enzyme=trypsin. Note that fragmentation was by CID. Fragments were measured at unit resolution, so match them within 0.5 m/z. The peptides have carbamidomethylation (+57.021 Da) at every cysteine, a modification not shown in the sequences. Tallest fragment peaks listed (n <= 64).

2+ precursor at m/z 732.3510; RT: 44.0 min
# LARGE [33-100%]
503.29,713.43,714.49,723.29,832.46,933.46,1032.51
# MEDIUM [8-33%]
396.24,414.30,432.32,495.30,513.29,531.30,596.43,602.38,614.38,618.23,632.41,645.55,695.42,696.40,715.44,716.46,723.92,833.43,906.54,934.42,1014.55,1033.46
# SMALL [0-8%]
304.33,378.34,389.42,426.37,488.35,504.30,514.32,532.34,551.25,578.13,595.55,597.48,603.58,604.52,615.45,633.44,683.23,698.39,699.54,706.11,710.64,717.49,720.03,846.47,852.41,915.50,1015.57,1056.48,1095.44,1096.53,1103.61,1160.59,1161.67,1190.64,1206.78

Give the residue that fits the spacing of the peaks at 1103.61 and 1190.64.
Gap 87.03: serine (S), residue mass 87.03.

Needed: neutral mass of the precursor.
1462.687 Da, found by subtracting 1.00728 from the m/z and multiplying the difference by 2.

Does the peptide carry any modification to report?
No, nothing to report.

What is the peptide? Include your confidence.
SSVSAVTVDDAQER (prob. 99%)

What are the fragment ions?
* 304.33 = y2
* 414.30 = b5-H2O or y3-H2O
* 432.32 = y3 or b5
* 503.29 = y4
* 504.30 = y4 isotope
* 513.29 = b6-H2O
* 531.30 = b6
* 532.34 = b6 isotope
* 614.38 = b7-H2O
* 615.45 = b7-H2O isotope
* 618.23 = y5
* 632.41 = b7
* 633.44 = b7 isotope
* 645.55 = y12++
* 713.43 = b8-H2O
* 723.29 = prec-H2O++
* 832.46 = y7
* 833.43 = y7 isotope
* 846.47 = b9
* 915.50 = y8-H2O
* 933.46 = y8
* 934.42 = y8 isotope
* 1014.55 = b11-H2O or y9-H2O
* 1032.51 = y9
* 1033.46 = y9 isotope
* 1103.61 = y10
* 1160.59 = b12
* 1190.64 = y11